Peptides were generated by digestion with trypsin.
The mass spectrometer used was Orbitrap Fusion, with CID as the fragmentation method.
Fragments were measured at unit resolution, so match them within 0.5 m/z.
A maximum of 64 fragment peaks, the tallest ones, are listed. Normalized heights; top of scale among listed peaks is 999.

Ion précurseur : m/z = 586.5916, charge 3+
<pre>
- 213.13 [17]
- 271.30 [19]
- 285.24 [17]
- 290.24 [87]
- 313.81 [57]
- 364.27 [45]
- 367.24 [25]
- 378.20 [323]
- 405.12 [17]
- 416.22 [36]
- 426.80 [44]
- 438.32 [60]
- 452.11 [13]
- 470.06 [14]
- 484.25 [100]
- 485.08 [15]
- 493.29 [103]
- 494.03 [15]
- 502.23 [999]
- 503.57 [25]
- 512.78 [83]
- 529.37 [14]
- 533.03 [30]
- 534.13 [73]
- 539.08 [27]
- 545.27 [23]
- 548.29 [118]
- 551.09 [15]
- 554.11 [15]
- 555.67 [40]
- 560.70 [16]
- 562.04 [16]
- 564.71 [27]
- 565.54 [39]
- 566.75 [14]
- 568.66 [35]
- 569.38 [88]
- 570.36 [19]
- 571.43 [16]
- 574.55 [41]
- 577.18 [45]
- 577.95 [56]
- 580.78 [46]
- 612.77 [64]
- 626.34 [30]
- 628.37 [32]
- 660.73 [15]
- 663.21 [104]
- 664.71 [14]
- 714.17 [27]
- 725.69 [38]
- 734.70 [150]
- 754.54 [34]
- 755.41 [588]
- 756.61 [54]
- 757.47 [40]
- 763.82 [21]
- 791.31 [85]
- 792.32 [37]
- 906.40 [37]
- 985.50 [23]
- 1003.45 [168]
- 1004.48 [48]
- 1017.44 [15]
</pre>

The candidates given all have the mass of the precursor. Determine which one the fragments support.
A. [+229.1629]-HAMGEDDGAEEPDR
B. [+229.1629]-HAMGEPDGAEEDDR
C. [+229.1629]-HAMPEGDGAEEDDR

It's B: [+229.1629]-HAMGEPDGAEEDDR. Compare the matched b and y ions: 17 for A, 24 for B and 18 for C.

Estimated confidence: 0.99
Peak labels:
290.24,y2
313.81,b4++
367.24,b1
378.20,b5++
426.80,b6++
438.32,b2
484.25,b7++
493.29,y9-H2O++
502.23,y9++
512.78,b8++
548.29,b9++
569.38,b3
570.36,b3 M+1
612.77,b10++
626.34,b4
663.21,y5
734.70,b12++
755.41,b5
791.31,y7
906.40,y8
1003.45,y9
1004.48,y9 M+1